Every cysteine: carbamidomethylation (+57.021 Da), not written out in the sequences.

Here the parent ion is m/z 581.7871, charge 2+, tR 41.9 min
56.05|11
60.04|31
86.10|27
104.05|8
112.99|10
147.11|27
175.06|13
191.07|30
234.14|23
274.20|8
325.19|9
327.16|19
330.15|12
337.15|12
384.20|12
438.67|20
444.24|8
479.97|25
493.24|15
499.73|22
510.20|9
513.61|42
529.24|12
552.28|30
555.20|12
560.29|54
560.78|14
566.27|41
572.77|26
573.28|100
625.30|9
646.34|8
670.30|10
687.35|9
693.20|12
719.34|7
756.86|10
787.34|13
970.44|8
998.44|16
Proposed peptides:
#1 [Carbamyl]-MLRPEQMSK (highly likely)
Modifications: carbamylation on the N-terminus | Error: -3.3 ppm | Matched intensity: 33% | Bonds covered: 4 of 8 | Protein: A-type ATP synthase subunit I (atpI, I3R1C6) | Location: 1-9 | Precursor neutral mass: 1161.560 Da | Residues the ladder does not order: L2-R3, P4-E5, Q6-S8
Peak identities: 147.11 y1 | 493.24 y4 | 719.34 y6 | 175.06 b1 | 444.24 b3 | 998.44 b8-H2O | 499.73 b8-H2O^2 | 572.77 precursor-H2O^2 | 573.28 precursor-NH3^2 | 86.10 imm L/I

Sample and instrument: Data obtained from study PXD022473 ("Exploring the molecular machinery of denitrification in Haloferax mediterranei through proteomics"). Sample species: Haloferax mediterranei ATCC 33500. Proteolysis was carried out with trypsin. Fragmentation = CID.